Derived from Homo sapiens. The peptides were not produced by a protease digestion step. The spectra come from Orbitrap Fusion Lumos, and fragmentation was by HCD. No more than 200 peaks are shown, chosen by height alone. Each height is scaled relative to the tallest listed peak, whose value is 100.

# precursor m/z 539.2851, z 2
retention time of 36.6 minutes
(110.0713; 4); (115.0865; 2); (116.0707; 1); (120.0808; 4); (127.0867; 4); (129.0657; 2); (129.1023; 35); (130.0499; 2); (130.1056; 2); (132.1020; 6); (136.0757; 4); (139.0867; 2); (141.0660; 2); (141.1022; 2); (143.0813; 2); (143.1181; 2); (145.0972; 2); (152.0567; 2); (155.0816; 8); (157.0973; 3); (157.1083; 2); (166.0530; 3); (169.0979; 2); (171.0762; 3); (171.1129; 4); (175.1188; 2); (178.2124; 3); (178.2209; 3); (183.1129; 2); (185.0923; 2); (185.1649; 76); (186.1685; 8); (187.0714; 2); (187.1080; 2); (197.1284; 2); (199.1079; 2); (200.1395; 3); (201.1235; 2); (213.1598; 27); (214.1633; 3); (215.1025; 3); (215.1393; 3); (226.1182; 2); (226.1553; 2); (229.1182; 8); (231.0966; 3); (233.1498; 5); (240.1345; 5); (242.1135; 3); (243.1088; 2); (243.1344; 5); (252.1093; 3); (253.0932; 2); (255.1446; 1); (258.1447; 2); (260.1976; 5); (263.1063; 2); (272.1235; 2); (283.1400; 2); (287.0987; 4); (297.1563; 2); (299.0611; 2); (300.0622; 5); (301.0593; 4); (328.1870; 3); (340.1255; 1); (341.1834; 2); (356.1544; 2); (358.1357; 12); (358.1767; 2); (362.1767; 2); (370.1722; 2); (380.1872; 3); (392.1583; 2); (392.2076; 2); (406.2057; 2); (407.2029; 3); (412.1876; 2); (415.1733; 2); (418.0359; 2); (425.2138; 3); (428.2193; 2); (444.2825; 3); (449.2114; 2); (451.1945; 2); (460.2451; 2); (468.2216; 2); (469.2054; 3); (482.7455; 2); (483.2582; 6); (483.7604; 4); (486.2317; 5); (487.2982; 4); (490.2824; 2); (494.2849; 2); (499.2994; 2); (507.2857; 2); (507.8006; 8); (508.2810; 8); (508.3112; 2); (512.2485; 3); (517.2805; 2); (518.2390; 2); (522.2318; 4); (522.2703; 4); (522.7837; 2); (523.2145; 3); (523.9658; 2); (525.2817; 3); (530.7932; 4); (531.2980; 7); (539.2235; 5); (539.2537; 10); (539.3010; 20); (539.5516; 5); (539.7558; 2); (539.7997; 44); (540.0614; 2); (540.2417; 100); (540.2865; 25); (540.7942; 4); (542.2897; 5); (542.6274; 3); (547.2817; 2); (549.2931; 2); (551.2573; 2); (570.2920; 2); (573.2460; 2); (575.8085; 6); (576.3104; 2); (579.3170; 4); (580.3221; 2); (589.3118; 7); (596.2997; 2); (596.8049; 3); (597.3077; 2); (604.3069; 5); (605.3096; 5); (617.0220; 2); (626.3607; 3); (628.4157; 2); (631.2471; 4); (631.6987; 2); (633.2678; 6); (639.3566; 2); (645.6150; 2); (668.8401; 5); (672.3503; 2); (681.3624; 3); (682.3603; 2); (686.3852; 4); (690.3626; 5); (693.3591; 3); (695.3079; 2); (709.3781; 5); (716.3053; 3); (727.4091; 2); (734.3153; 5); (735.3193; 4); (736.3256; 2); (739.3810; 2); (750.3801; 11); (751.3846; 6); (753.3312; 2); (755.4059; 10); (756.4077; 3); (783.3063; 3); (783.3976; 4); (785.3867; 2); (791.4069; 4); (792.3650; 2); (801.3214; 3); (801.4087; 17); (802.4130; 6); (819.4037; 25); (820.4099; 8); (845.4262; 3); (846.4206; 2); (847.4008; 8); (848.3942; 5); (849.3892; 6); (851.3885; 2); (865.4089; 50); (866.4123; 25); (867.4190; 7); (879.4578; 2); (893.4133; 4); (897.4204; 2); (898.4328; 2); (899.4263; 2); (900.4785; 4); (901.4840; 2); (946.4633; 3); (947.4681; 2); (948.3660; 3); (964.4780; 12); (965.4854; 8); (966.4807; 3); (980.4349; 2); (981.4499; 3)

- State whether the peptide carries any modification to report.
  Yes, modified as follows: oxidation on M8.

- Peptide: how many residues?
  10 residues.

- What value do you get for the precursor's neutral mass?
  With 1.00728 as the proton mass, (m/z − 1.00728) × 2 = 1076.556 Da.

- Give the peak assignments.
  132.1020 → y_1 +L
233.1498 → y_2 +T
380.1872 → y_3 +M(+15.99)
508.2810 → y_4 +K
579.3170 → y_5 +A
693.3591 → y_6 +N
750.3801 → y_7 +G
865.4089 → y_8 +D
964.4780 → y_9 +V
482.7455 → y_9++
213.1598 → b_2 +IV
328.1870 → b_3 +D
570.2920 → b_6 +GNA
845.4262 → b_8 +KM(+15.99)
946.4633 → b_9 +T
215.1393 → y_2-H2O
362.1767 → y_3-H2O
444.2825 → y_4-CH4SO
686.3852 → y_7-CH4SO
801.4087 → y_8-CH4SO
847.4008 → y_8-H2O
900.4785 → y_9-CH4SO
681.3624 → b_7-NH3
341.1834 → b_7-NH3++
185.1649 → a_2
542.2897 → a_6
507.2857 → p-CH4SO++
243.1088 → internal GNA
272.1235 → internal VDG
287.0987 → internal DGN
358.1357 → internal DGNA
186.1685 → a_2 M+1
214.1633 → b_2 M+1
580.3221 → y_5 M+1
682.3603 → b_7-NH3 M+1
751.3846 → y_7 M+1
802.4130 → y_8-CH4SO M+1
866.4123 → y_8 M+1
867.4190 → y_8 M+2
901.4840 → y_9-CH4SO M+1
947.4681 → b_9 M+1
965.4854 → y_9 M+1
966.4807 → y_9 M+2

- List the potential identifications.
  {"IVDGNAKM(+15.99)TL": 0.99}

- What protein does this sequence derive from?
  Alpha-actinin-4 (ACTN4, O43707), residues 134 to 143.

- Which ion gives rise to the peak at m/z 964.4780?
  The peak at m/z 964.4780 belongs to y_9, i.e. the last 9 residues (VDGNAKMTL), charge 1+.

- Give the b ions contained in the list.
  b2, b3, b6, b8 and b9.